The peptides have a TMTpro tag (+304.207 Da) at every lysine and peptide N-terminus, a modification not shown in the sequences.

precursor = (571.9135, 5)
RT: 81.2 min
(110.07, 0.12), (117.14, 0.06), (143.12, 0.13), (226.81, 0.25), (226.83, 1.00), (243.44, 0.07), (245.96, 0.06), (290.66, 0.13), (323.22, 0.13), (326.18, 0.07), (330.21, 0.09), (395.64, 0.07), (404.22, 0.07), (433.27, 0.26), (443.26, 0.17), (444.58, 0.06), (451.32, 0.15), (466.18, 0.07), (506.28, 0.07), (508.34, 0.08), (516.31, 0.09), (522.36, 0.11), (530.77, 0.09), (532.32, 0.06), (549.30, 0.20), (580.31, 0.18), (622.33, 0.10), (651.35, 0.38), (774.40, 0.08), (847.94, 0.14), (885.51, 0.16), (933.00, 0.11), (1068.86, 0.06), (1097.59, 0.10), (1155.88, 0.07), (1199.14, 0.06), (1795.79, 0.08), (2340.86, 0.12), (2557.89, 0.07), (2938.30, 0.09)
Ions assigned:
451.32 y1 +K
522.36 y2 +A
330.21 y3++ +H
885.51 y5 +PE
443.26 y5++
1097.59 y7 +PD
549.30 y7++
774.40 y11++
847.94 y12++ +F
933.00 y14++ +GL
622.33 y14+++
433.27 b2 +AG
580.31 b3 +M[Oxidation]
651.35 b4 +A
516.31 b3-CH4SO
110.07 imm. H
Ranked matches:
1) AGM[Oxidation]AVGLAGLFIEAHPDPEHAK (confident, 99%)
Modifications: oxidation on M3 | Molecular formula: C116[13C]14H205N29[15N]4O36S | Precursor error: +0.5 ppm | Explained intensity: 45% | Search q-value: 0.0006 | Precursor neutral mass: 2854.531 Da | Stretches of unproven order: A1-G2, V5-A8, G9-L10, I12-H15, P16-D17, P18-E19

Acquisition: Digestion enzyme: trypsin. Which instrument? Orbitrap Fusion Lumos.